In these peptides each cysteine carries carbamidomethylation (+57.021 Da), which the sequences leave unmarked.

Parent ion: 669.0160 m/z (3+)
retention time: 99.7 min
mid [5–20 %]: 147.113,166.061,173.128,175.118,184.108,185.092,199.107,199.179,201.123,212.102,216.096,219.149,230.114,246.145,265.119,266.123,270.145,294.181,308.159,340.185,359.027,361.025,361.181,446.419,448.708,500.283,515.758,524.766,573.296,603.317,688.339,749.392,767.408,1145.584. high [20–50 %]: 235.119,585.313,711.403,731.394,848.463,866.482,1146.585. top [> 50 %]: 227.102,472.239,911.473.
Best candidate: QTLSSIVMPHPASAPFGHK, 90%
Formula: C90H141N25O25S
Protein: Mediator of RNA polymerase II transcription subunit 17 (Med17, Q8VCD5)
Position in protein: 383-401
Measured neutral mass: 2004.026 Da
Stretches of unproven order: Q1-T2, L3-M8, P11-A14, P15-H18
Annotation: 147.113 [y1], 585.313 [y5], 911.473 [y9], 524.766 [y10 2+], 1145.584 [y11], 573.296 [y11 2+], 230.114 [b2], 515.758 [y10-H2O 2+], 212.102 [b2-H2O], 711.403 [b7-H2O]

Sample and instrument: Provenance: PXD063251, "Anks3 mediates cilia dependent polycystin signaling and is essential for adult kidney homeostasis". Sample source (organism): Mus musculus. The sample: strain: Pkd1 flox/flox; Pax8rtTA; TetOCre; material: primary kidney cell culture; extract: anti-Anks3 immunoprecipitate, 75 kDa gel band. Protease for the digest: trypsin. The instrument used was Q Exactive Plus.